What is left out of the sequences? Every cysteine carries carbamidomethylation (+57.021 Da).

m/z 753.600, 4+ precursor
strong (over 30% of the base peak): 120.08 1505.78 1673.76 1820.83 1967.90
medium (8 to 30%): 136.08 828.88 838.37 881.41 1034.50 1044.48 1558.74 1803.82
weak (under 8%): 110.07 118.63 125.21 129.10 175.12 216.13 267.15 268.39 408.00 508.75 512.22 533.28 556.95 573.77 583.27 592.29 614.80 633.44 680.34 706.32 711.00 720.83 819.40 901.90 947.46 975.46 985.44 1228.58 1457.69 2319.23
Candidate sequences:
#1 SKM[Oxidation]VAFSNYFFDTTQGHSQINGCTVR: 99%
PTMs: oxidation on M3
Molecular formula: C130H195N37O42S2
Calculated monoisotopic mass: 3010.3702 Da
Cleavages seen: 17 of 25
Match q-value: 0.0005
From protein: Tryptophanase (tnaA, Q8XB34)
Position in protein: 126-151
Species: Escherichia coli
Neutral mass: 3010.371 Da
Stretches of unproven order: M3-A5, S7-N8, T14-Q15, G16-H17, G22-V25
Explained peaks: 175.12 y1 +R | 592.29 y5 | 706.32 y6 +N | 819.40 y7 +I | 947.46 y8 +Q | 1034.50 y9 +S | 1228.58 y11 +GH | 614.80 y11++ | 1457.69 y13 +TQ | 1558.74 y14 +T | 1673.76 y15 +D | 1820.83 y16 +F | 1967.90 y17 +F | 711.00 y18+++ +Y | 975.46 y25+++ | 216.13 b2 +SK | 533.28 b5 +M[Oxidation]VA | 680.34 b6 +F | 881.41 b8 +SN | 1044.48 b9 +Y | 508.75 y9-H2O++ | 720.83 y13-NH3++ | 828.88 y15-NH3++ | 1803.82 y16-NH3 | 901.90 y16-H2O++ | 512.22 internal-FSNY | 110.07 immonium H | 120.08 immonium F | 136.08 immonium Y

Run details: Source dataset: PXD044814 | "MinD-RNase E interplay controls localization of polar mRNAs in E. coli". Derived from Escherichia coli. Experimental condition: strain: chi1488 (minicell-producing); material: minicells (cell poles); extract: anti-GFP pull-down of MS2-GFP-bound RNA, on-bead tryptic digest. Digestion enzyme: trypsin. Measurements were performed with Q Exactive Plus as the instrument. Peaks come from MaxQuant's processed lists, in which most multiply charged fragments are given as 1+.